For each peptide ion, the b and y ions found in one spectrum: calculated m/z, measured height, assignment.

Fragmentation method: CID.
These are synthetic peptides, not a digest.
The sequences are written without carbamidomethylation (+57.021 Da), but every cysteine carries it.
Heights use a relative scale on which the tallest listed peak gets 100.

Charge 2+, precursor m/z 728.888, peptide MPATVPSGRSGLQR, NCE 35
300.138	22	b3
401.185	19	b4
416.262	6	y3
430.738	3	y8²⁺
449.234	6	b9²⁺
473.283	14	y4
479.265	36	y9²⁺
500.254	17	b5
528.799	22	y10²⁺
560.315	31	y5
577.803	6	b12²⁺
579.323	28	y11²⁺
597.307	25	b6
614.841	58	y12²⁺
641.832	17	b13²⁺
663.368	56	y13²⁺
684.339	44	b7
716.416	6	y6
773.438	33	y7
860.470	3	y8
897.461	100	b9
957.522	83	y9
984.493	6	b10
1041.515	6	b11
1056.591	11	y10
1154.599	8	b12
1157.639	8	y11
1228.676	8	y12
1282.657	58	b13

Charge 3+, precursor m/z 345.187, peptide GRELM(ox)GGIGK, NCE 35
204.134	4	y2
214.130	2	b2
216.134	5	y5²⁺
228.632	1	b4²⁺
289.652	16	y6²⁺
302.150	100	b5²⁺
317.218	7	y3
330.660	6	b6²⁺
359.171	5	b7²⁺
374.240	7	y4
415.713	4	b8²⁺
431.261	98	y5
456.257	13	b4
578.297	5	y6
603.292	3	b5

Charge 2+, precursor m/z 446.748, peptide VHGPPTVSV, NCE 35
205.118	78	y2
237.135	2	b2
294.156	3	b3
304.187	6	y3
344.692	11	b7²⁺
388.208	53	b8²⁺
391.209	96	b4
397.214	2	y8²⁺
405.234	2	y4
488.262	1	b5
589.309	10	b6
599.340	2	y6
656.361	2	y7
688.378	100	b7
775.410	21	b8

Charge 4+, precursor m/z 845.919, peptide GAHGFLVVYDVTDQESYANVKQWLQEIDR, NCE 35
391.221	2	b8²⁺
403.230	2	y3
470.215	1	b5
472.753	3	b9²⁺
476.925	2	y11³⁺
480.251	2	y7²⁺
530.267	9	b10²⁺
532.273	3	y4
544.280	2	y8²⁺
579.801	16	b11²⁺
583.299	3	b6
583.969	1	y14³⁺
608.328	11	y9²⁺
626.983	2	y15³⁺
630.325	12	b12²⁺
657.862	4	y10²⁺
660.331	10	y5
669.669	6	y16³⁺
682.367	18	b7
687.838	5	b13²⁺
708.012	5	y17³⁺
714.883	11	y11²⁺
741.694	17	y18³⁺
750.402	14	y12²⁺
751.867	12	b14²⁺
773.415	6	y6
774.717	15	y19³⁺
781.436	27	b8
808.061	8	b22³⁺
813.059	3	y20³⁺
816.389	18	b15²⁺
831.934	19	y13²⁺
859.905	2	b16²⁺
867.414	14	y21³⁺
870.087	7	b23³⁺
875.450	46	y14²⁺
900.436	3	y22³⁺
907.782	4	b24³⁺
933.459	4	y23³⁺
939.971	39	y15²⁺
941.436	17	b17²⁺
944.499	7	b9
950.468	3	b25³⁺
959.495	4	y7
976.955	8	b18²⁺
993.482	5	b26³⁺
1004.000	29	y16²⁺
1020.177	3	y25³⁺
1031.177	4	b27³⁺
1033.976	4	b19²⁺
1059.526	21	b10
1061.514	60	y17²⁺
1069.519	4	b28³⁺
1083.510	11	b20²⁺
1084.870	6	y27³⁺
1087.553	3	y8
1108.549	1	y28³⁺
1112.037	100	y18²⁺
1147.558	2	b21²⁺
1158.594	6	b11
1161.572	18	y19²⁺
1211.587	5	b22²⁺
1219.085	20	y20²⁺
1259.642	2	b12
1300.617	7	y21²⁺
1304.627	1	b23²⁺
1374.669	1	b13

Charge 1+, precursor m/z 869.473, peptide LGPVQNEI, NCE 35
367.234	4	b4
495.293	23	b5
503.246	23	y4
602.314	1	y5
609.336	19	b6
699.367	100	y6
738.378	44	b7
756.389	25	y7